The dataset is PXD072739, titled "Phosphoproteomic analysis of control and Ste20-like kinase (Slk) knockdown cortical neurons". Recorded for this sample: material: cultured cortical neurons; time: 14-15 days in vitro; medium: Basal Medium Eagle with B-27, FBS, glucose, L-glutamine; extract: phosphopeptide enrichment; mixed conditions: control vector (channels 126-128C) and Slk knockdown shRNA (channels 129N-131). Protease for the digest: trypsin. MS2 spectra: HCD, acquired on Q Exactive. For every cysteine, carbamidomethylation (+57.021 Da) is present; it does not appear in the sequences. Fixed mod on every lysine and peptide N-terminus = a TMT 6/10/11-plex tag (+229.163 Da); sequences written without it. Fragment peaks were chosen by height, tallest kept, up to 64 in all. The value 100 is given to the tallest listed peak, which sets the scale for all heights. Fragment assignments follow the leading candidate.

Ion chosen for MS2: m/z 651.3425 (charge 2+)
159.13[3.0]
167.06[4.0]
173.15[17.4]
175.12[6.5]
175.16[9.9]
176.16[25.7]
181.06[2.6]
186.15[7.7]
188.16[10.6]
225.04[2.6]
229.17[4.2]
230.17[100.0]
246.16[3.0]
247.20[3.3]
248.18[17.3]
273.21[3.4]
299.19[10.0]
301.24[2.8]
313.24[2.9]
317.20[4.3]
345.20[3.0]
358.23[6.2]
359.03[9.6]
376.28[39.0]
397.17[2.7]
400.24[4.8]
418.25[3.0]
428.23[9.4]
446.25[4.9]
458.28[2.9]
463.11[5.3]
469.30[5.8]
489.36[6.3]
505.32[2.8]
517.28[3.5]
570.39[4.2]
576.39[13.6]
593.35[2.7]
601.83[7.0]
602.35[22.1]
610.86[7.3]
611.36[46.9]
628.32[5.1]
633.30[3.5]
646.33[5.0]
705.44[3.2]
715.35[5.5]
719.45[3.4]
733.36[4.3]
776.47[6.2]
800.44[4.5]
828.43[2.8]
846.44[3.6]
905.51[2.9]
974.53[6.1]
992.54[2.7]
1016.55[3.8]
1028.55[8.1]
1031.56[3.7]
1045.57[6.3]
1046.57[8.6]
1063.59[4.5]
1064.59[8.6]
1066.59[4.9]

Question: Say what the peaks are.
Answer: y1+ (376.28), y2+ (489.36), y3+ (576.39), y4+ (705.44), y5+ (776.47), y6+ (905.51), b1+ (397.17), b2-H3PO4+ (428.23), b4-H3PO4+ (628.32), b5-H3PO4+ (715.35), b6-H3PO4+ (828.43), prec-H3PO4++ (602.35), tag ion (230.17)

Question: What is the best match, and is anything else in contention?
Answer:
* S(ph)EAESLK	0.99

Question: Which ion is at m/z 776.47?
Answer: The peak at m/z 776.47 belongs to y5+, i.e. the last 5 residues (AESLK), charge 1+.